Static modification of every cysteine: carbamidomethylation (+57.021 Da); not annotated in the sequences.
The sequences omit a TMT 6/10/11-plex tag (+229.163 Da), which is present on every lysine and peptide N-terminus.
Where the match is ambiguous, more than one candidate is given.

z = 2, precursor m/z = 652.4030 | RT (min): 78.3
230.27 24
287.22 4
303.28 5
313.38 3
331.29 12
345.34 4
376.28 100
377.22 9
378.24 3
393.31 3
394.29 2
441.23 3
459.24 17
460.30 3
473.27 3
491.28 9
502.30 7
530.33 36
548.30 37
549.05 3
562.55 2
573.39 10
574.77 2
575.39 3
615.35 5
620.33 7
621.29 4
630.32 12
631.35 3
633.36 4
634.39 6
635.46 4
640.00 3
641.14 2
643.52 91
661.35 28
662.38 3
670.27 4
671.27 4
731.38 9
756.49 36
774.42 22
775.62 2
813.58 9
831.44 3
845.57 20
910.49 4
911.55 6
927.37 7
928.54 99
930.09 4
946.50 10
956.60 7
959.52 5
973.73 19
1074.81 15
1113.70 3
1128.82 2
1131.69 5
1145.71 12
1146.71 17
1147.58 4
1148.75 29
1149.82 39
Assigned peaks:
  376.28 y1 +K
  491.28 y2 +D
  548.30 y3 +G
  661.35 y4 +L
  774.42 y5 +I
  845.57 y6 +A
  973.73 y7 +Q
  331.29 b1 +T
  459.24 b2 +Q
  530.33 b3 +A
  756.49 b5 +IL
  813.58 b6 +G
  928.54 b7 +D
  473.27 y2-H2O
  956.60 y7-NH3
  441.23 b2-H2O
  910.49 b7-H2O
  911.55 b7-NH3
  303.28 a1
  502.30 a3
  643.52 parent-H2O^2+
  377.22 y1 iso1
  460.30 b2 iso1
  662.38 y4 iso1
Leading candidate: TQAILGDK
Chance of being right: 0.99
Calculated monoisotopic mass: 1302.7913 Da
Error: +0.1 ppm
Matched intensity: 67%
Protein match: 40S ribosomal protein S3 (PAPYR_4798, A0ABQ8ULE9)
Position in protein: 57-64
Protein's organism: Paratrimastix pyriformis

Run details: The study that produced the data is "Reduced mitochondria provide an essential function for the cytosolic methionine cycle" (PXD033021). The material is from Paratrimastix pyriformis. The protease here was trypsin. Spectra were recorded on Orbitrap Fusion using CID fragmentation. Fragments were measured at unit resolution, so match them within 0.5 m/z.